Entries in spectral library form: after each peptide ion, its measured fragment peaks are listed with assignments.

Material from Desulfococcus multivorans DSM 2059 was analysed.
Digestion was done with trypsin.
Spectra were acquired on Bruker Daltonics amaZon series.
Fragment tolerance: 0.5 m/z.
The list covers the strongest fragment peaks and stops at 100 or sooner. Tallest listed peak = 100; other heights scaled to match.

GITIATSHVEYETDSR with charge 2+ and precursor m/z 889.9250
> '262.02','41' [y2]
> '262.99','11'
> '478.12','15' [y4]
> '479.12','9'
> '538.41','10'
> '539.28','22' [b6-H2O]
> '601.28','11'
> '607.32','11' [y5]
> '626.40','22' [b7-H2O]
> '662.65','12' [y11^2]
> '697.43','11'
> '754.41','9' [y13^2]
> '770.33','19' [y6]
> '781.58','40' [b8]
> '805.68','20'
> '836.41','10'
> '848.78','11'
> '869.81','24'
> '872.38','27'
> '873.27','23'
> '881.49','100'
> '882.03','70'
> '882.40','34'
> '893.01','16'
> '899.38','36' [y7]
> '915.58','56'
> '916.50','24'
> '917.33','11'
> '919.21','21'
> '957.41','10'
> '963.53','10'
> '976.41','9'
> '998.42','15' [y8]
> '999.46','19'
> '1000.42','22'
> '1009.65','33' [b10]
> '1010.73','16' [b10 M+1]
> '1135.47','9' [y9]
> '1136.64','44'
> '1222.47','19' [y10]
> '1223.66','12' [y10 M+1]
> '1224.71','10'
> '1324.65','15'
> '1325.78','12'
> '1395.64','11'
> '1517.76','48' [b14]
> '1518.68','48' [b14 M+1]
> '1519.79','26'
Match probability: 99%

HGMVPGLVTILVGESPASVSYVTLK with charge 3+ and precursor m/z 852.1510
> '305.01','7'
> '361.30','11' [y3]
> '460.41','5' [y4]
> '532.81','8' [y10^2]
> '567.24','5'
> '603.21','6'
> '637.87','10' [b13^2]
> '653.61','6'
> '702.34','23'
> '702.79','26' [b14^2]
> '710.34','16' [y6]
> '734.61','6'
> '736.78','11'
> '743.61','11'
> '745.21','5'
> '745.89','44' [b15^2]
> '747.14','9'
> '770.88','9'
> '773.01','5'
> '779.53','6'
> '786.01','9'
> '799.21','5'
> '807.26','8'
> '829.68','9'
> '832.41','6'
> '837.40','17'
> '846.12','100' [precursor-H2O^3]
> '873.42','6'
> '878.24','7'
> '880.61','6'
> '889.07','5'
> '890.61','5'
> '896.40','20' [y8]
> '898.74','6'
> '912.40','6'
> '914.03','36' [b19-H2O^2]
> '914.48','40'
> '923.46','56' [b19^2]
> '932.80','6'
> '938.61','7'
> '957.44','16' [b20-H2O^2]
> '966.56','35' [b20^2]
> '974.80','8'
> '982.17','10'
> '994.93','9'
> '999.11','6'
> '1015.82','6'
> '1033.61','8'
> '1048.00','5' [b21^2]
> '1048.61','6'
> '1054.62','13'
> '1064.74','12' [y10]
> '1065.77','6'
> '1069.01','9'
> '1069.61','5'
> '1088.61','9' [b22-H2O^2]
> '1097.55','15' [b22^2]
> '1118.61','7' [b11]
> '1126.61','6'
> '1152.48','6'
> '1175.03','7'
> '1175.62','14'
> '1176.79','5'
> '1196.01','7'
> '1204.10','27'
> '1451.61','6'
Match probability: 99%

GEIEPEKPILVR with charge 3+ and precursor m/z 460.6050
> '112.01','3'
> '126.81','2'
> '140.85','3'
> '158.90','5'
> '169.81','2'
> '186.88','20' [b2]
> '204.75','3'
> '231.91','22'
> '242.95','4'
> '255.21','2'
> '268.01','3'
> '272.04','2' [a3]
> '296.21','3'
> '299.12','4'
> '299.84','6'
> '326.86','3'
> '330.41','3'
> '345.61','3'
> '354.05','2'
> '355.21','3'
> '363.09','13' [y6^2]
> '372.01','4'
> '387.28','5' [y3]
> '398.42','33' [y10^3]
> '405.21','4'
> '407.21','3'
> '410.21','2'
> '422.21','2'
> '429.07','12' [b4]
> '434.29','24'
> '439.61','15'
> '449.21','5'
> '450.62','55'
> '452.70','30'
> '454.72','28' [precursor-H2O^3]
> '468.25','3'
> '476.30','44' [y8^2]
> '483.41','3'
> '488.33','3'
> '495.21','12'
> '497.22','20' [b9^2]
> '514.01','3'
> '514.81','3'
> '516.32','3'
> '531.61','4'
> '538.33','13'
> '540.12','4'
> '540.63','54' [y9^2]
> '545.21','6'
> '547.39','3'
> '548.41','7'
> '554.73','5'
> '565.41','4'
> '566.01','4'
> '584.69','4'
> '592.21','2'
> '597.35','100' [y5 or y10^2]
> '599.41','3'
> '669.29','21'
> '690.50','29'
> '758.41','3'
Match probability: 99%

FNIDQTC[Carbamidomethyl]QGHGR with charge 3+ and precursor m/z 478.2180
> '231.01','2'
> '241.62','3'
> '244.85','4'
> '262.02','11' [b2]
> '262.98','4'
> '272.01','7'
> '350.61','4'
> '357.61','4'
> '373.41','2'
> '375.24','3' [b3]
> '406.23','3'
> '419.21','4'
> '428.21','3'
> '441.90','2'
> '442.20','2'
> '443.21','2'
> '445.21','4'
> '448.81','2'
> '456.21','2'
> '463.01','3'
> '463.81','3'
> '466.61','2'
> '468.74','4'
> '469.70','10'
> '470.28','6'
> '472.63','69'
> '491.09','2'
> '491.92','2'
> '492.33','3'
> '500.55','2'
> '504.61','4'
> '509.14','3'
> '529.72','24' [y9^2]
> '533.25','3'
> '537.21','2'
> '545.37','4'
> '554.32','11' [y5]
> '555.30','4' [y5 M+1]
> '568.41','3'
> '586.21','100' [y10^2]
> '611.21','2'
> '629.21','2'
> '643.24','4'
> '644.21','2'
> '683.41','5'
> '684.27','3'
> '698.41','2'
> '715.55','2'
> '782.48','2'
> '880.41','2'
Match probability: 99%